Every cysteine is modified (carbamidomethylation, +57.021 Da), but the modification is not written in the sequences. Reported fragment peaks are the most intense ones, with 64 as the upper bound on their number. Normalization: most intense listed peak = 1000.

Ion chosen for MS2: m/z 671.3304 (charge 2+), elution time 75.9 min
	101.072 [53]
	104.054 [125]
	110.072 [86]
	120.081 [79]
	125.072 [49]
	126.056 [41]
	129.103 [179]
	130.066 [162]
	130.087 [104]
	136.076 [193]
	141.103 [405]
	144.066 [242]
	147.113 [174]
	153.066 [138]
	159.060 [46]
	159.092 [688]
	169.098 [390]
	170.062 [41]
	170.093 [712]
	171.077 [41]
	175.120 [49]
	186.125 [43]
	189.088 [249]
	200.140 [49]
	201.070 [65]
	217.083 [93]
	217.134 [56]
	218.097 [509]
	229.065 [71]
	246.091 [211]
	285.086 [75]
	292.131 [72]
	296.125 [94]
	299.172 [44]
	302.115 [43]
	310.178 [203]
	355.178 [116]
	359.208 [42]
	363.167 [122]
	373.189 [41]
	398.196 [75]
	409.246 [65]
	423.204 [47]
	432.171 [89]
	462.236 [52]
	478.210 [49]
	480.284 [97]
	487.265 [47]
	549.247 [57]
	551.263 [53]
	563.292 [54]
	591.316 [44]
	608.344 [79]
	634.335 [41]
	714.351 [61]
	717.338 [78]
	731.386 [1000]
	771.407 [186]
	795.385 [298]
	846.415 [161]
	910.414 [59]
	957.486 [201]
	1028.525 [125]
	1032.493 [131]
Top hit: DTPAWYQAVYK - 0.99
Mods: none; Molecular formula: C64H88N14O18; Error: +4.6 ppm; Explained intensity: 36%; Backbone bonds with an ion: 9 of 10; Protein's organism: Kuenenia stuttgartiensis; Order not shown by the fragments: D1-T2
Peak assignments:
| m/z | ion |
|---|---|
| 147.113 | y1 |
| 310.178 | y2 |
| 409.246 | y3 |
| 480.284 | y4 |
| 608.344 | y5 |
| 771.407 | y6 |
| 957.486 | y7 |
| 1028.525 | y8 |
| 563.292 | y9(2+) |
| 217.083 | b2 |
| 129.103 | y1-H2O |
| 130.087 | y1-NH3 |
| 591.316 | y5-NH3 |
| 296.125 | b3-H2O |
| 189.088 | a2 |
| 299.172 | int(QAV) |
| 355.178 | int(PAW) |
| 363.167 | int(YQA) |
| 462.236 | int(YQAV) |
| 478.210 | int(WYQ) |
| 549.247 | int(AWYQ) |
| 717.338 | int(PAWYQA) |
| 101.072 | imm Q |
| 136.076 | imm Y |
| 159.092 | imm W |

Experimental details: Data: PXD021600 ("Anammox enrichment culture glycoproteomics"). The study's record names Candidatus Kuenenia stuttgartensis and Candidatus Brocadia sapporoensis. Sample conditions: material: enrichment culture biomass. Digestion was done with trypsin. Fragmentation was carried out by HCD, with Q Exactive as the instrument.